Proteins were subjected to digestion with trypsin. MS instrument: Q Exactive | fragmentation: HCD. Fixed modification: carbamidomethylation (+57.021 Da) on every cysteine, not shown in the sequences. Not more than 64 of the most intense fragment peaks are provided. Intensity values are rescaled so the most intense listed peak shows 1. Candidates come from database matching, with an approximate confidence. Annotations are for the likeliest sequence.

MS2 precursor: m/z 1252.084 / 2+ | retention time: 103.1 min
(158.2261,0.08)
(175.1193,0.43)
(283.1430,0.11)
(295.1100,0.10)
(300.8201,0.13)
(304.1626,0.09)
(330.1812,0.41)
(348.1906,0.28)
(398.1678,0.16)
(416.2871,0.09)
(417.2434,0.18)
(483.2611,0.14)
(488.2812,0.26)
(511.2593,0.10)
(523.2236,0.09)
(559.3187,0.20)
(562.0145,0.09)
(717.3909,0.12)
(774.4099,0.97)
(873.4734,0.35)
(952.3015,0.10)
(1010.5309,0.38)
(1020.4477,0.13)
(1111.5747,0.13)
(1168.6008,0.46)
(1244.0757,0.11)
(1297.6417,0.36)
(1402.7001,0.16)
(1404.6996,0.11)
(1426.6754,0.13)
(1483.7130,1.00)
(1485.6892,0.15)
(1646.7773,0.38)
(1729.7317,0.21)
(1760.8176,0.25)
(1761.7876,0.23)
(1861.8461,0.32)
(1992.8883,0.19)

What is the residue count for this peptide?
Its length is 23 residues.

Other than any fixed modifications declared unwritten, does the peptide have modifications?
The answer is no.

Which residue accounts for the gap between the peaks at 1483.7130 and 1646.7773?
Here the gap is 163.0643, a match for tyrosine (Y) with its residue mass of 163.0633.

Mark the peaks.
y1+ +R	175.1193
y2+ +E	304.1626
y3+ +L	417.2434
y4+ +A	488.2812
y5+ +A	559.3187
y7+ +SA	717.3909
y8+ +G	774.4099
y9+ +V	873.4734
y10+ +H	1010.5309
y11+ +T	1111.5747
y12+ +G	1168.6008
y13+ +E	1297.6417
y14+ +E	1426.6754
y15+ +G	1483.7130
y16+ +Y	1646.7773
y17+ +N	1760.8176
y18+ +T	1861.8461
y19+ +M	1992.8883
b3+ +ISF	348.1906
b4+ +Y	511.2593
b8+	1020.4477
b15+	1729.7317
b3-H2O+	330.1812
a4+	483.2611
int(YM)	295.1100
int(SFY)	398.1678

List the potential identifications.
ISFYMTNYGEEGTHVGSAAALER (confidence 99%)

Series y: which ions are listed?
y1, y2, y3, y4, y5, y7, y8, y9, y10, y11, y12, y13, y14, y15, y16, y17, y18 and y19.

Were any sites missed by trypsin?
No, none.

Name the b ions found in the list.
b3, b4, b8 and b15.